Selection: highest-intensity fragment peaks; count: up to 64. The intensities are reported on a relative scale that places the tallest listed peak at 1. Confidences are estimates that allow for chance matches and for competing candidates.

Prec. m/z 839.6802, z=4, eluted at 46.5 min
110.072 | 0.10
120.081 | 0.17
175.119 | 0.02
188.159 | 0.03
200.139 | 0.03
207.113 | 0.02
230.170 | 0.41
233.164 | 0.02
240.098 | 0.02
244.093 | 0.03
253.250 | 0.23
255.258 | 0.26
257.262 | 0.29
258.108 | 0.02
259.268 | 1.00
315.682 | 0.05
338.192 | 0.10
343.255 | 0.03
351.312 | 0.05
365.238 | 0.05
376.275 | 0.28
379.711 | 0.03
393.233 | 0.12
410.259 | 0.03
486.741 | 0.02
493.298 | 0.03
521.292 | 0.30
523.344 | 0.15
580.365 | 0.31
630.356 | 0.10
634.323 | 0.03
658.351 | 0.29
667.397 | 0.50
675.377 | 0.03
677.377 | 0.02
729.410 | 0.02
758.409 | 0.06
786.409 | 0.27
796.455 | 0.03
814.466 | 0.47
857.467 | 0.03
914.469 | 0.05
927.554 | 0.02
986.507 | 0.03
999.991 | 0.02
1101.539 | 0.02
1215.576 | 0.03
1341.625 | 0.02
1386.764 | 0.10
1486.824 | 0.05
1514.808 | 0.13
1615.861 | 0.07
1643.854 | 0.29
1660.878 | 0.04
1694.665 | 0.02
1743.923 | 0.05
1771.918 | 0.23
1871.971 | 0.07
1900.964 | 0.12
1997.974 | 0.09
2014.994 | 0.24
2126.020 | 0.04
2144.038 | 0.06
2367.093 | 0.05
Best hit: [TMT6plex]-YQHQQGGK[TMT6plex]Q[Deamidated]EQENEGNNIFSGFK[TMT6plex]
P(correct): 50%
Not ruled out: [TMT6plex]-YQHQQ[Deamidated]GGK[TMT6plex]QEQENEGNNIFSGFK[TMT6plex] - 25%; anything else - 25%
Localization is not certain.
Neutral mass: 3354.692 Da
Assignments, assuming the first:
y1: 376.275
y2: 523.344
y3: 580.365
y4: 667.397
y5: 814.466
y6: 927.554
b1: 393.233
b2: 521.292
b3: 658.351
b4: 786.409
b5: 914.469
b9: 1514.808
b10: 1643.854
b11: 1771.918
b12: 1900.964
b12^3+: 634.323
b13: 2014.994
b14: 2144.038
y5-H2O: 796.455
b13-NH3: 1997.974
b14-H2O: 2126.020
a1: 365.238
a2: 493.298
a3: 630.356
a4: 758.409
a9: 1486.824
a10: 1615.861
a11: 1743.923
int. EQ-H2O: 240.098
int. EN: 244.093
int. EQ: 258.108
immonium H: 110.072
immonium F: 120.081
intact tag: 230.170

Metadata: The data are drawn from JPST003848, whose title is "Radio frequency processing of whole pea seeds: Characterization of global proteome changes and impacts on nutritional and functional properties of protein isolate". Organism of origin: Lathyrus oleraceus subsp. oleraceus. Proteins were digested with trypsin. Spectra from Q Exactive.